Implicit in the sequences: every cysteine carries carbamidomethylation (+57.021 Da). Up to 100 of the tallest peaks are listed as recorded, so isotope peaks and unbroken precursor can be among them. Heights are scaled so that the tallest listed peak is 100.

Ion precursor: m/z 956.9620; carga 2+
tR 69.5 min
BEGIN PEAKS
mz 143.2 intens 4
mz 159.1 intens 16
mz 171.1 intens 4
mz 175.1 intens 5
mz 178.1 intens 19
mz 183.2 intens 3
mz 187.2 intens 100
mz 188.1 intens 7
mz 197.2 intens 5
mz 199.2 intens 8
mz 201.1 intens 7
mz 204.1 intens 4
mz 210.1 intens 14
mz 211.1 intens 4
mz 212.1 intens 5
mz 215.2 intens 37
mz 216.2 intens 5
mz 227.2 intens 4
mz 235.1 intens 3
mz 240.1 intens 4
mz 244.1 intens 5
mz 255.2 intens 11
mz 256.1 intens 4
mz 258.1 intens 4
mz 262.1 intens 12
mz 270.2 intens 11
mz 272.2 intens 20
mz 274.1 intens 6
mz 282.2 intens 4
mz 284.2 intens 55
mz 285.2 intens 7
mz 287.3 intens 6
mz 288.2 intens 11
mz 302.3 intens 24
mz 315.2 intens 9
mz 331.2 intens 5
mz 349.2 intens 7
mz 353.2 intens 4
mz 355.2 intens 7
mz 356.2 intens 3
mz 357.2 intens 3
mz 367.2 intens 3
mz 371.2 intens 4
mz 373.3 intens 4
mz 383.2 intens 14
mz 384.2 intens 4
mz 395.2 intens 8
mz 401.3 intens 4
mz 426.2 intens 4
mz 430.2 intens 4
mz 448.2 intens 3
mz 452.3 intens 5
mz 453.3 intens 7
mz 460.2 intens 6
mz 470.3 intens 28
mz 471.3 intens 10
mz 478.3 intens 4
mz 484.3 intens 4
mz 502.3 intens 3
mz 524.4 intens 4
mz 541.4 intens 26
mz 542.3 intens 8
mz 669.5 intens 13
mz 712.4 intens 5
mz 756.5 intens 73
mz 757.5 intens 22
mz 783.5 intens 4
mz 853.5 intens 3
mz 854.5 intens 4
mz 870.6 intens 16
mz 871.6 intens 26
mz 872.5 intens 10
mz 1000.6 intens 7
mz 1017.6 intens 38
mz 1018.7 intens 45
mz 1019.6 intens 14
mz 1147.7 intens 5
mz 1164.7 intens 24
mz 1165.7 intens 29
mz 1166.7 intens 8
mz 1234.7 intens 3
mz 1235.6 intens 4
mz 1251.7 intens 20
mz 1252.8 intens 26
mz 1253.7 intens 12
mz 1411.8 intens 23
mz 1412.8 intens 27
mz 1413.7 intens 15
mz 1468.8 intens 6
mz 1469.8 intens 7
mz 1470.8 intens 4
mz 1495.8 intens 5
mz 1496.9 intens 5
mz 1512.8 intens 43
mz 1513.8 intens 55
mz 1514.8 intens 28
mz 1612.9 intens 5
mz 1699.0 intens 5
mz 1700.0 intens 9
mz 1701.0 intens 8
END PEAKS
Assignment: TISVTCSFFNSQAPTPR
Confidence in the match: almost certain, 99%
Elemental formula: C83H129N23O27S
Monoisotopic mass: 1911.9149 Da
Precursor error: -2.8 ppm
Backbone bonds with an ion: 15 of 16
Matched peaks:
mz,ion
175.1,y1
187.2,a2
197.2,b2-H2O
215.2,b2
255.2,y2-NH3
272.2,y2
284.2,b3-H2O
302.3,b3
355.2,y3-H2O
373.3,y3
383.2,b4-H2O
384.2,b4-H2O isotope
401.3,b4
452.3,y4-H2O
453.3,y4-NH3
470.3,y4
471.3,y4 isotope
484.3,b5-H2O
502.3,b5
524.4,y5-NH3
541.4,y5
542.3,y5 isotope
669.5,y6
756.5,y7
757.5,y7 isotope
853.5,y8-NH3
870.6,y8
1000.6,y9-NH3
1017.6,y9
1147.7,y10-NH3
1164.7,y10
1234.7,y11-NH3
1251.7,y11
1411.8,y12
1495.8,y13-NH3
1496.9,y13-NH3 isotope
1512.8,y13

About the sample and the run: Proteins were cut into peptides with trypsin. Fragmented by HCD. Expect fragment mass errors of up to 0.5 m/z.